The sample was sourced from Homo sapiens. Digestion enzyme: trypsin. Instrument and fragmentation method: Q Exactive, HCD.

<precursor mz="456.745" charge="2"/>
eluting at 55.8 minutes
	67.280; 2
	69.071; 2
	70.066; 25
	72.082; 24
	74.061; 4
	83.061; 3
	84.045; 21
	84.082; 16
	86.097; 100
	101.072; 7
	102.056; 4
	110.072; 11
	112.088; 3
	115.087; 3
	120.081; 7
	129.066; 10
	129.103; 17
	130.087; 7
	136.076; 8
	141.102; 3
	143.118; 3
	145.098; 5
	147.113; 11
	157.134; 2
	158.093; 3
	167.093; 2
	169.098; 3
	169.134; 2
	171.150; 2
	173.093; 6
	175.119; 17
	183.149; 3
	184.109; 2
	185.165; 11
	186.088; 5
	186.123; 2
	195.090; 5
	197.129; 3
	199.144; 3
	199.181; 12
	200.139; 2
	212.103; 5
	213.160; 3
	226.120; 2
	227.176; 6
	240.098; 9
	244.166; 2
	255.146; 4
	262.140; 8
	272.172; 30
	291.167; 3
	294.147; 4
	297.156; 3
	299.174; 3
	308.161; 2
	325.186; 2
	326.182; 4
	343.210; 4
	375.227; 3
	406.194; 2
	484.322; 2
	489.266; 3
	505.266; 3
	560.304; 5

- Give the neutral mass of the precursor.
  Subtract 1.00728 from the m/z and multiply the result by 2: 911.475 Da.

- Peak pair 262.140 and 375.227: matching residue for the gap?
  The peaks are 113.087 apart, matching leucine or isoleucine (L/I) with residue mass 113.084.

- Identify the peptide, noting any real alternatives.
  (pyro)-QQIANLDK
Match probability: 99%
Next best: none in contention

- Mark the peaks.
  86.097: imm L/I; 84.045: a1; 129.103: y1-H2O; 84.082: imm K-NH3; 147.113: y1; 240.098: b2; 262.140: y2; 101.072: imm Q; 130.087: y1-NH3; 560.304: y5; 212.103: a2; 299.174: internal-IAN; 375.227: y3; 489.266: y4; 325.186: a3

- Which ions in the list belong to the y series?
  y1, y2, y3, y4 and y5.

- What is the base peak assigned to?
  It is imm L/I at m/z 86.097: the immonium ion of leucine or isoleucine.

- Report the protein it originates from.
  Ubiquitin carboxyl-terminal hydrolase 39 (USP39, Q53GS9), residues 200 to 207.

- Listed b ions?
  b2.